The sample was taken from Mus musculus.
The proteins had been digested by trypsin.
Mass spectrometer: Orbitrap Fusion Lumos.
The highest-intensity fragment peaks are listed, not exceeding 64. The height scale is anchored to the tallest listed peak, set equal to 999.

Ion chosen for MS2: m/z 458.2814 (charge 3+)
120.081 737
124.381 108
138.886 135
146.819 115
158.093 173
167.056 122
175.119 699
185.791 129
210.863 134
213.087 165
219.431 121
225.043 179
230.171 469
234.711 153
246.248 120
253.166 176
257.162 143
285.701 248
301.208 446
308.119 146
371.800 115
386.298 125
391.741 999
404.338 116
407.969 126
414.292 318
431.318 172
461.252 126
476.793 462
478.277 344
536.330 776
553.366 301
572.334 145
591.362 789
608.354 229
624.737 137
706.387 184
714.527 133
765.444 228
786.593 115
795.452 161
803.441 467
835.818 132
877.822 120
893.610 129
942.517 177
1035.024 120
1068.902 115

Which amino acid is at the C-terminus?
Arginine, R.

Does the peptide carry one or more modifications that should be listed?
Yes - a TMT 6/10/11-plex tag on the N-terminus.

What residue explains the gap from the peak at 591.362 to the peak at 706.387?
The gap is 115.025, which matches aspartate (D), residue mass 115.027.

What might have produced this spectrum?
* [+229.1629]-ALRPDLGFVR (99%)

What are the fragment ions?
120.08 (immonium F), 158.09 (y_1-NH3+), 175.12 (y_1+), 213.09 (int. PD), 230.17 (cleaved tag), 257.16 (y_2-NH3+), 285.70 (b_3++), 301.21 (b_1+), 386.30 (a_2+), 391.74 (b_5++), 414.29 (b_2+), 461.25 (y_4-NH3+), 476.79 (b_7++), 478.28 (y_4+), 553.37 (b_3-NH3+), 591.36 (y_5+), 706.39 (y_6+), 765.44 (b_5-NH3+), 803.44 (y_7+), 942.52 (y_8-NH3+)

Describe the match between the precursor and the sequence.
The m/z should be 458.2803 in theory, so the error is +2.5 ppm.

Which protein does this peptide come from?
Plasmolipin (Pllp, Q9DCU2), residues 25 to 34.